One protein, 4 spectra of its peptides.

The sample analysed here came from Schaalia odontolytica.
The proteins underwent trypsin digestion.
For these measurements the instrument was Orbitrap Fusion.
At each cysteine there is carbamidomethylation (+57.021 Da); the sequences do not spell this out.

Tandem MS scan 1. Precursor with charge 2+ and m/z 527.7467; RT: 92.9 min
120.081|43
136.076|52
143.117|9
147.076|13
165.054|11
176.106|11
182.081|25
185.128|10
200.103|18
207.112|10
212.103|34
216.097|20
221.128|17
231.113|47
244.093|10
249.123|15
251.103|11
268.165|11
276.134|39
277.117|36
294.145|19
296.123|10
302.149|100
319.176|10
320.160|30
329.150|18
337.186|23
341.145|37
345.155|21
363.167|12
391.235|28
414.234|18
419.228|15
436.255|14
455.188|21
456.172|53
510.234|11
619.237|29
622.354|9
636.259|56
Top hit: FTAVPNENY
Confidence: confident
Peak labels:
mz,ion
182.081,y1
296.123,y2
636.259,y5
249.123,b2
320.160,b3
419.228,b4
619.237,y5-17
231.113,b2-18
302.149,b3-18
221.128,a2
391.235,a4
212.103,int. PN
216.097,int. NE-28
244.093,int. NE
268.165,int. AVP
341.145,int. PNE
455.188,int. PNEN
120.081,immonium F
136.076,immonium Y

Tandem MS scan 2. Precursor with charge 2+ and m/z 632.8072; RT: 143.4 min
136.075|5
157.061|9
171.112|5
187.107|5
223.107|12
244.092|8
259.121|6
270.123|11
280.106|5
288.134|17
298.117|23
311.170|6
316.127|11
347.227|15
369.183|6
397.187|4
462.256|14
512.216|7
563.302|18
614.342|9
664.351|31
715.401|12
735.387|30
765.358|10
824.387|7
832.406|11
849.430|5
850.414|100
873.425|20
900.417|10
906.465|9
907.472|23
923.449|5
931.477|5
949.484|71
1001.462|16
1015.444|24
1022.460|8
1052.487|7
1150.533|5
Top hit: EWVDATTN(+0.98)SIK
Confidence: confident
Peak labels:
mz,ion
347.227,y3
462.256,y4
563.302,y5
664.351,y6
735.387,y7
850.414,y8
949.484,y9
316.127,b2
832.406,y8-18
931.477,y9-18
298.117,b2-18
397.187,b3-18
512.216,b4-18
288.134,a2

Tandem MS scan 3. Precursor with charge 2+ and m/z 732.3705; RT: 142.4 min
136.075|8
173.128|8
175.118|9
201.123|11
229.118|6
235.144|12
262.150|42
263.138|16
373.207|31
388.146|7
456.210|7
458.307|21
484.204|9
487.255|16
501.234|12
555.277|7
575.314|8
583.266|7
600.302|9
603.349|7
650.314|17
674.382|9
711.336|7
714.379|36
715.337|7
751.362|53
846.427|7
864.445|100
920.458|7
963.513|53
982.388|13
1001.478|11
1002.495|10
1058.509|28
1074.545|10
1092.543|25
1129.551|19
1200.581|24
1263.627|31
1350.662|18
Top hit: LSGNEVLTYNPEK
Confidence: confident
Peak labels:
mz,ion
373.207,y3
487.255,y4
650.314,y5
751.362,y6
864.445,y7
963.513,y8
1092.543,y9
1263.627,y11
1350.662,y12
201.123,b2
501.234,b5
600.302,b6
846.427,y7-18
1074.545,y9-18
484.204,b5-17
583.266,b6-17
173.128,a2
229.118,int. EV
388.146,int. SGNE
136.075,immonium Y

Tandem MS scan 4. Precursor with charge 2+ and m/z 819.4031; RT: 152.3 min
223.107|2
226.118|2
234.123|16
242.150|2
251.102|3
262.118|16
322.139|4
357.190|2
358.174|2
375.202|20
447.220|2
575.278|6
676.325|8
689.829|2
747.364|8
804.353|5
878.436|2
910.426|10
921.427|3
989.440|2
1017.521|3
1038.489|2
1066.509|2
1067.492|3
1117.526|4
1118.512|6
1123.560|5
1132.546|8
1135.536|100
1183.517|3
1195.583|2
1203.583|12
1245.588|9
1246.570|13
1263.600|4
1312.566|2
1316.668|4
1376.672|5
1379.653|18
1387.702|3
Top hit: NFLQPQYATGADANK
Confidence: confident
Peak labels:
mz,ion
447.220,y4
575.278,y6
676.325,y7
747.364,y8
910.426,y9
1038.489,y10
1135.536,y11
1263.600,y12
1376.672,y13
262.118,b2
375.202,b3
1117.526,y11-18
1118.512,y11-17
1245.588,y12-18
1246.570,y12-17
357.190,b3-18
358.174,b3-17
234.123,a2
226.118,int. QP
242.150,int. LQ

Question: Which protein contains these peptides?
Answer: ABC transporter substrate-binding protein (APY09_03500, A0A0V8RZI8).

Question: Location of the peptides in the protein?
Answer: FTAVPNENY (217-225), LSGNEVLTYNPEK (346-358), EWVDATTNSIK (388-398), NFLQPQYATGADANK (442-456).

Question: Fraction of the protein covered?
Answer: Together they cover 48 out of 532 residues (9%).